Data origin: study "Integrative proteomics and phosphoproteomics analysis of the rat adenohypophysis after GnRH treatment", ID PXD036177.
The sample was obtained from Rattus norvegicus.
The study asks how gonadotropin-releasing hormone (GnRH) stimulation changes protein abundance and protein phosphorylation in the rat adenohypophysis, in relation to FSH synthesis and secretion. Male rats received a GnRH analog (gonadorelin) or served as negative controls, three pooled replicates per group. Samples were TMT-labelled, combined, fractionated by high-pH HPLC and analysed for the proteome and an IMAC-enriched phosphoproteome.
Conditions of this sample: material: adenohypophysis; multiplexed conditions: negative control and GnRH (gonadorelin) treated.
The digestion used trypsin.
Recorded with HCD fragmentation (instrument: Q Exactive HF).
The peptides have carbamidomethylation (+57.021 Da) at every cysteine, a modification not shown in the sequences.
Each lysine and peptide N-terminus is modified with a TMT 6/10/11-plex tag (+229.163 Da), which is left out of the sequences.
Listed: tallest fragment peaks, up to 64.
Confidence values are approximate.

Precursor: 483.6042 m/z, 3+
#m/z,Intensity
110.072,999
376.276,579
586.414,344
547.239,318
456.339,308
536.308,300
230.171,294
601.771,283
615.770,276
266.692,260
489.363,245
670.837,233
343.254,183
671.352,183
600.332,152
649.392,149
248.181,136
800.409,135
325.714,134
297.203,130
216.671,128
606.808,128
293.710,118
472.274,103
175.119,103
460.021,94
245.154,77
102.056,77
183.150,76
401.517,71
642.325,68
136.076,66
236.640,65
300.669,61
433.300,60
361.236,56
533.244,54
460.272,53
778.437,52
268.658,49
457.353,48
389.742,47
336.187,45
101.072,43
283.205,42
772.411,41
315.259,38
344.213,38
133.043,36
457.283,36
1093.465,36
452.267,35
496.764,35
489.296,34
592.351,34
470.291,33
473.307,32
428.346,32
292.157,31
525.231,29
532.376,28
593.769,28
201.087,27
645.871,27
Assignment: NQQAELCK
Confidence: 0.99
Modified residues: only the fixed ones | Molecular formula: C55[13C]8H107N15[15N]2O19S | Mass error: +3.4 ppm | Intensity explained: 25% | Precursor neutral mass: 1447.791 Da | Stretches of unproven order: none
Matched peaks:
y1+ 376.276
y2+ 536.308
tag ion 230.171
b3+ 600.332
y3+ 649.392
b5+ 800.409
b2+ 472.274
immonium E 102.056
y4+ 778.437
y2++ 268.658
immonium Q 101.072
b1+ 344.213
immonium C(cam) 133.043